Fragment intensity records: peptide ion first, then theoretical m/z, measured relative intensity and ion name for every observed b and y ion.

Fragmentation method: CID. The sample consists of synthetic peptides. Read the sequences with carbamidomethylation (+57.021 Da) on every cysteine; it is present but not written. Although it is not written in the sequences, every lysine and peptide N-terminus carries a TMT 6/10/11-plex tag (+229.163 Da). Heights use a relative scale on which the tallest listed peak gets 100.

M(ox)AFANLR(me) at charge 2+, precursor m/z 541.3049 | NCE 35
189.135,"29.0" <y1>
302.219,"9.0" <y2>
377.206,"28.0" <b1>
416.262,"6.0" <y3>
448.243,"13.0" <b2>
487.299,"15.0" <y4>
595.311,"23.0" <b3>
634.367,"36.0" <y5>
666.348,"18.0" <b4>
705.404,"100.0" <y6>
780.391,"47.0" <b5>
893.475,"67.0" <b6>

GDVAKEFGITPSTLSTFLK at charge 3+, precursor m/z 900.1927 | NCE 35
287.192,"1.5" <b1>
376.276,"45.5" <y1>
402.219,"12.1" <b2>
412.758,"1.5" <y5^2>
465.295,"6.1" <b5^2>
469.300,"1.5" <y6^2>
489.360,"22.7" <y2>
529.816,"13.6" <b6^2>
563.339,"6.1" <y8^2>
572.324,"1.5" <b4>
603.350,"18.2" <b7^2>
611.866,"3.0" <y9^2>
631.861,"24.2" <b8^2>
636.428,"18.2" <y3>
662.390,"7.6" <y10^2>
688.403,"25.8" <b9^2>
718.932,"7.6" <y11^2>
737.476,"22.7" <y4>
738.927,"89.4" <b10^2>
747.442,"9.1" <y12^2>
787.453,"24.2" <b11^2>
824.508,"34.8" <y5>
830.969,"9.1" <b12^2>
881.493,"100.0" <b13^2>
885.498,"77.3" <y14^2>
929.582,"9.1" <b5>
937.592,"22.7" <y6>
981.551,"13.6" <b15^2>
1032.075,"9.1" <b16^2>
1038.640,"9.1" <y7>
1058.625,"7.6" <b6>
1064.127,"6.1" <y15^2>
1099.646,"9.1" <y16^2>
1105.609,"19.7" <b17^2>
1125.672,"13.6" <y8>
1149.180,"16.7" <y17^2>
1162.151,"27.3" <b18^2>
1205.693,"9.1" <b7>
1206.693,"6.1" <y18^2>
1222.724,"59.1" <y9>
1262.714,"28.8" <b8>
1323.772,"16.7" <y10>
1375.799,"10.6" <b9>
1436.856,"1.5" <y11>
1476.846,"12.1" <b10>
1493.878,"7.6" <y12>
1573.899,"1.5" <b11>
1640.946,"16.7" <y13>
1769.989,"1.5" <y14>

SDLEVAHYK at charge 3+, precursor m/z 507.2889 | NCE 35
338.703,"77.0" <y3^2>
374.221,"20.0" <y4^2>
376.276,"48.0" <y1>
423.755,"14.0" <y5^2>
432.229,"18.0" <b2>
488.277,"2.0" <y6^2>
491.264,"69.0" <b7^2>
539.339,"100.0" <y2>
545.313,"31.0" <b3>
572.795,"19.0" <b8^2>
674.356,"44.0" <b4>
676.398,"31.0" <y3>
747.435,"5.0" <y4>
773.424,"24.0" <b5>
844.461,"55.0" <b6>
846.503,"13.0" <y5>

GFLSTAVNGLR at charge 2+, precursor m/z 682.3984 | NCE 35
287.192,"32.0" <b1>
288.203,"4.0" <y2>
315.190,"3.0" <y6^2>
345.224,"8.0" <y3>
434.260,"75.0" <b2>
459.267,"12.0" <y4>
539.306,"17.0" <y10^2>
547.344,"59.0" <b3>
558.336,"13.0" <y5>
629.373,"23.0" <y6>
634.376,"36.0" <b4>
730.421,"32.0" <y7>
735.424,"38.0" <b5>
806.461,"100.0" <b6>
817.453,"90.0" <y8>
905.529,"68.0" <b7>
930.537,"67.0" <y9>
1019.572,"33.0" <b8>
1076.594,"40.0" <b9>
1077.605,"46.0" <y10>
1189.678,"37.0" <b10>

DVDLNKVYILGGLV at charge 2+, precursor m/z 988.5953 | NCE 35
345.213,"8.0" <y4>
444.266,"4.0" <b2>
458.297,"2.0" <y5>
559.292,"30.0" <b3>
621.877,"21.0" <b7^2>
672.377,"4.0" <b4>
703.408,"75.0" <b8^2>
734.445,"2.0" <y7>
759.950,"96.0" <b9^2>
786.419,"7.0" <b5>
816.500,"83.0" <y13^2>
833.513,"1.0" <y8>
845.003,"36.0" <b11^2>
873.514,"99.0" <b12^2>
930.056,"100.0" <b13^2>
1143.677,"6.0" <b6>
1190.771,"4.0" <y9>
1242.746,"15.0" <b7>
1304.814,"6.0" <y10>
1405.809,"10.0" <b8>
1417.898,"19.0" <y11>
1518.893,"8.0" <b9>
1532.925,"7.0" <y12>
1631.993,"6.0" <y13>
1746.020,"1.0" <b12>

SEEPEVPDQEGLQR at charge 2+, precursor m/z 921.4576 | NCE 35
317.202,"7.0" <b1>
416.262,"1.0" <y3>
446.245,"30.0" <b2>
473.283,"26.0" <y4>
575.287,"70.0" <b3>
602.326,"3.0" <y5>
672.340,"5.0" <b4>
730.384,"100.0" <y6>
801.383,"63.0" <b5>
845.411,"4.0" <y7>
900.451,"49.0" <b6>
942.464,"65.0" <y8>
997.504,"1.0" <b7>
1041.532,"29.0" <y9>
1112.531,"85.0" <b8>
1170.575,"3.0" <y10>
1240.589,"3.0" <b9>
1267.628,"90.0" <y11>
1369.632,"13.0" <b10>
1396.670,"12.0" <y12>
1426.654,"2.0" <b11>
1525.713,"5.0" <y13>
1539.738,"3.0" <b12>
1667.796,"6.0" <b13>

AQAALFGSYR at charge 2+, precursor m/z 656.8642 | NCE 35
301.207,"41.0" <b1>
338.182,"7.0" <y2>
407.216,"4.0" <y7^2>
425.214,"4.0" <y3>
429.266,"51.0" <b2>
482.236,"22.0" <y4>
500.303,"51.0" <b3>
506.764,"7.0" <y9^2>
571.340,"84.0" <b4>
629.304,"38.0" <y5>
684.424,"100.0" <b5>
742.388,"24.0" <y6>
813.425,"50.0" <y7>
831.493,"56.0" <b6>
884.462,"64.0" <y8>
888.514,"36.0" <b7>
975.546,"47.0" <b8>
1012.521,"85.0" <y9>
1138.609,"35.0" <b9>

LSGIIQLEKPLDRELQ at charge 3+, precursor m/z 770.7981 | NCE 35
343.254,"13.0" <b1>
430.286,"7.0" <b2>
487.308,"16.0" <b3>
545.304,"70.0" <y4>
600.392,"48.0" <b4>
614.367,"64.0" <y8^2>
660.331,"6.0" <y5>
678.888,"6.0" <y9^2>
713.476,"66.0" <b5>
720.963,"61.0" <b9^2>
735.430,"6.0" <y10^2>
773.415,"2.0" <y6>
799.459,"5.0" <y11^2>
826.032,"8.0" <b11^2>
841.534,"29.0" <b6>
856.001,"11.0" <y12^2>
870.468,"64.0" <y7>
883.545,"100.0" <b12^2>
912.543,"4.0" <y13^2>
941.054,"11.0" <y14^2>
954.619,"15.0" <b7>
961.596,"1.0" <b13^2>
984.570,"32.0" <y15^2>
1026.117,"5.0" <b14^2>
1082.659,"10.0" <b15^2>
1083.661,"48.0" <b8>
1227.726,"9.0" <y8>
1356.768,"6.0" <y9>
1440.919,"2.0" <b9>
1469.853,"4.0" <y10>
1537.972,"1.0" <b10>
1597.911,"1.0" <y11>

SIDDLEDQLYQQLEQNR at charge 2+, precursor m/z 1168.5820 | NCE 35
417.220,"6.0" <y3>
430.286,"5.0" <b2>
545.313,"44.0" <b3>
546.263,"12.0" <y4>
659.347,"11.0" <y5>
660.340,"70.0" <b4>
773.424,"12.0" <b5>
787.406,"10.0" <y6>
902.467,"23.0" <b6>
915.464,"15.0" <y7>
1017.494,"100.0" <b7>
1078.528,"30.0" <y8>
1145.552,"21.0" <b8>
1191.612,"14.0" <y9>
1258.636,"22.0" <b9>
1319.670,"87.0" <y10>
1421.700,"17.0" <b10>
1434.697,"25.0" <y11>
1549.758,"10.0" <b11>
1563.740,"12.0" <y12>
1676.824,"49.0" <y13>
1677.817,"35.0" <b12>
1790.901,"8.0" <b13>
1791.851,"36.0" <y14>
1906.878,"6.0" <y15>
1919.944,"7.0" <b14>

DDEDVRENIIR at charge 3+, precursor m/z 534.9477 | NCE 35
175.119,"2.2" <y1>
460.224,"8.7" <b2>
507.788,"2.2" <y8^2>
572.309,"8.7" <y9^2>
589.267,"2.2" <b3>
644.373,"4.3" <y5>
658.320,"4.3" <b9^2>
704.294,"100.0" <b4>
714.862,"6.5" <b10^2>

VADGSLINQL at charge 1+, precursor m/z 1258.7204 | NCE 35
400.276,"7.8" <b2>
515.303,"100.0" <b3>
572.324,"7.8" <b4>
659.356,"31.2" <b5>
744.425,"10.4" <y7>
772.440,"48.0" <b6>
885.524,"53.2" <b7>
930.489,"2.6" <y9>
999.567,"20.8" <b8>
1127.626,"20.8" <b9>

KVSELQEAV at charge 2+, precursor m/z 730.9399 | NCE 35
451.789,"9.0" <b4^2>
508.331,"8.0" <b5^2>
559.309,"1.0" <y5>
572.361,"29.0" <b6^2>
587.428,"4.0" <b1>
636.882,"97.0" <b7^2>
672.400,"100.0" <b8^2>
686.497,"4.0" <b2>
773.529,"1.0" <b3>
874.452,"1.0" <y8>
902.571,"4.0" <b4>
1015.655,"7.0" <b5>
1143.714,"3.0" <b6>